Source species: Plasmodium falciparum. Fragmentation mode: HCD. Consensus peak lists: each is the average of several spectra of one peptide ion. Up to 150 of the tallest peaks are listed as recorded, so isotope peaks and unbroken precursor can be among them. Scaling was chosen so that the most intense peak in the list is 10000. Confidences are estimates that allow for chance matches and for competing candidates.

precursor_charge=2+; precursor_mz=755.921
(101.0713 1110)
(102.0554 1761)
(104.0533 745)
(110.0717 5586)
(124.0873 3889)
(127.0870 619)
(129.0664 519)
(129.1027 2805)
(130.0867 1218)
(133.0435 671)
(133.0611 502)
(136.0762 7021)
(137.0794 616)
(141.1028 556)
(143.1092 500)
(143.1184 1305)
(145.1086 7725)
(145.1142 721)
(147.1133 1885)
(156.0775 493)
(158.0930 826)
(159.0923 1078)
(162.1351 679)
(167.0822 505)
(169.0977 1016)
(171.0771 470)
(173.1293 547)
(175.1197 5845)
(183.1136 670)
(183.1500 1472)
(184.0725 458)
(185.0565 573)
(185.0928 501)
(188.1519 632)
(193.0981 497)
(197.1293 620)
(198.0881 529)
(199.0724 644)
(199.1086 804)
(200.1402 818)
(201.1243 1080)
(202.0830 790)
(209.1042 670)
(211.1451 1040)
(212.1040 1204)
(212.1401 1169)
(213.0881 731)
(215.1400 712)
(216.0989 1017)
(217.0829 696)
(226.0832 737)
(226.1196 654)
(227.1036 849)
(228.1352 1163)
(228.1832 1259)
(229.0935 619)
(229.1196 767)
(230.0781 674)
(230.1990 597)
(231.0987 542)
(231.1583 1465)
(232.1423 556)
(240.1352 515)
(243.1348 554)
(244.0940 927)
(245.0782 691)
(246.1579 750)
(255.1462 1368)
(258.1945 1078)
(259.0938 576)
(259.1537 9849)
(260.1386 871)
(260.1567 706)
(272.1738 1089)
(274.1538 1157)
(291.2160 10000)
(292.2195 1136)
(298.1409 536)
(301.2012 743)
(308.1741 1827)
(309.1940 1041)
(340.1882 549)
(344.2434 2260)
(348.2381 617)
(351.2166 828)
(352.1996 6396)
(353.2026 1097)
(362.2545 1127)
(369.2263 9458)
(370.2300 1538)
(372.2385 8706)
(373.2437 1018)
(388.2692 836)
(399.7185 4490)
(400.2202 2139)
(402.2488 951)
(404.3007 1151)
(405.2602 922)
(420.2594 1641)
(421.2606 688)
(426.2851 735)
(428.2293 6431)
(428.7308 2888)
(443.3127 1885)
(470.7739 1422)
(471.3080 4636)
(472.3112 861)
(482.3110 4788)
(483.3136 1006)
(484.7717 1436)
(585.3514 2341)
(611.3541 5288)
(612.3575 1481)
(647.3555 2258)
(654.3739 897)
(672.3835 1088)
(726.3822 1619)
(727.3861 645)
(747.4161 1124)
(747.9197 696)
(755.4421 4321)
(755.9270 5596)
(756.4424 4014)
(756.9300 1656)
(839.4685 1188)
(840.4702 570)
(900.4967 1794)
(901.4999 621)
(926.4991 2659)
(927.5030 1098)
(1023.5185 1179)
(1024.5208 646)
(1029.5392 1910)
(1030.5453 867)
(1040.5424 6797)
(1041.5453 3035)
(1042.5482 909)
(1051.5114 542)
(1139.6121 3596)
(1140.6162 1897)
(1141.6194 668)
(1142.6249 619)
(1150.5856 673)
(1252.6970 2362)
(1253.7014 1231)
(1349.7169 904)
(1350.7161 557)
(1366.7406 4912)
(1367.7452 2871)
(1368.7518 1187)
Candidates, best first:
#1 (itraq4)-NLVNSLDEIPPR [almost certain]
Modifications: an iTRAQ 4-plex tag on the N-terminus | Molecular formula: C63[13C]3H111N18[15N]O21 | Share of listed intensity explained: 53% | Cleavages seen: 11 of 11 | Residues whose order the peaks leave open: none
Assigned peaks:
- 102.0554: imm. E
- 145.1086: intact tag
- 158.0930: y(1)-NH3+
- 173.1293: int. SL-CO
- 175.1197: y(1)+
- 183.1136: int. SL-H2O
- 183.1500: int. IP-CO
- 184.0725: int. NS-H2O
- 201.1243: int. SL
- 202.0830: int. NS
- 211.1451: int. IP
- 215.1400: int. EI-CO
- 217.0829: int. DE-CO
- 229.1196: int. LD
- 231.1583: a(1)+
- 243.1348: int. EI
- 245.0782: int. DE
- 255.1462: y(2)-NH3+
- 259.1537: b(1)+
- 260.1567: b(1)+ 13C
- 272.1738: y(2)+
- 340.1882: int. EIP
- 344.2434: a(2)+
- 351.2166: y(3)-H2O+
- 352.1996: y(3)-NH3+
- 353.2026: y(3)-NH3+ 13C
- 369.2263: y(3)+
- 370.2300: y(3)+ 13C
- 372.2385: b(2)+
- 373.2437: b(2)+ 13C
- 443.3127: a(3)+
- 471.3080: b(3)+
- 472.3112: b(3)+ 13C
- 482.3110: y(4)+
- 483.3136: y(4)+ 13C
- 585.3514: b(4)+
- 611.3541: y(5)+
- 612.3575: y(5)+ 13C
- 654.3739: b(5)-H2O+
- 672.3835: b(5)+
- 726.3822: y(6)+
- 727.3861: y(6)+ 13C
- 747.4161: prec-NH3++
- 747.9197: prec-NH3++ 13C
- 755.9270: prec++
- 839.4685: y(7)+
- 840.4702: y(7)+ 13C
- 900.4967: b(7)+
- 901.4999: b(7)+ 13C
- 926.4991: y(8)+
- 927.5030: y(8)+ 13C
- 1023.5185: y(9)-NH3+
- 1024.5208: y(9)-NH3+ 13C
- 1029.5392: b(8)+
- 1030.5453: b(8)+ 13C
- 1040.5424: y(9)+
- 1041.5453: y(9)+ 13C
- 1042.5482: y(9)+ 13C2
- 1139.6121: y(10)+
- 1140.6162: y(10)+ 13C
- 1141.6194: y(10)+ 13C2
- 1142.6249: y(10)+ 13C3
- 1252.6970: y(11)+
- 1253.7014: y(11)+ 13C